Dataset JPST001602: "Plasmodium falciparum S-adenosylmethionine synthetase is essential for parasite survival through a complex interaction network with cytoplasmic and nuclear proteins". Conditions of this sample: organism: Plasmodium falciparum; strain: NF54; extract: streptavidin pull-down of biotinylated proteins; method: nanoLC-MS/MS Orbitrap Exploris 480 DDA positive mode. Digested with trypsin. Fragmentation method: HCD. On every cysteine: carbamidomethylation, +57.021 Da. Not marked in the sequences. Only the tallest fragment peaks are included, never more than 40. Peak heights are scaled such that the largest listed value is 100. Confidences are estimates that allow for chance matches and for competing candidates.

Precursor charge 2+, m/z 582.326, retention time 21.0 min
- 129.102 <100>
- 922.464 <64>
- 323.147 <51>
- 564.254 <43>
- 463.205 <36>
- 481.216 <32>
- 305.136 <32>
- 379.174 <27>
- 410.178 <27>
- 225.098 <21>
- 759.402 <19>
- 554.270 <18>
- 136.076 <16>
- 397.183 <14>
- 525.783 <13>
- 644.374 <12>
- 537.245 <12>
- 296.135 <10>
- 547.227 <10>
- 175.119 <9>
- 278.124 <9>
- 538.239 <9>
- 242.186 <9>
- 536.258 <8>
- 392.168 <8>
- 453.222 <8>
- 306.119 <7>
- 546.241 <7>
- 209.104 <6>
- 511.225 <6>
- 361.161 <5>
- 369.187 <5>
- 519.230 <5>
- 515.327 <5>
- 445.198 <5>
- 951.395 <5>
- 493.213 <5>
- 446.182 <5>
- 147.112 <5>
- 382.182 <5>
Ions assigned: 175.119 is y1+ | 515.327 is y4+ | 644.374 is y5+ | 759.402 is y6+ | 922.464 is y7+ | 525.783 is y8++ | 242.186 is b2+ | 453.222 is y7-NH3++ | 136.076 is imm(Y)
Sequences that fit:
1. LKYDEVIQR	98%
Theoretical neutral mass: 1162.6346 Da
Backbone bonds with an ion: 6 of 8
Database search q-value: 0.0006
Precursor neutral mass: 1162.637 Da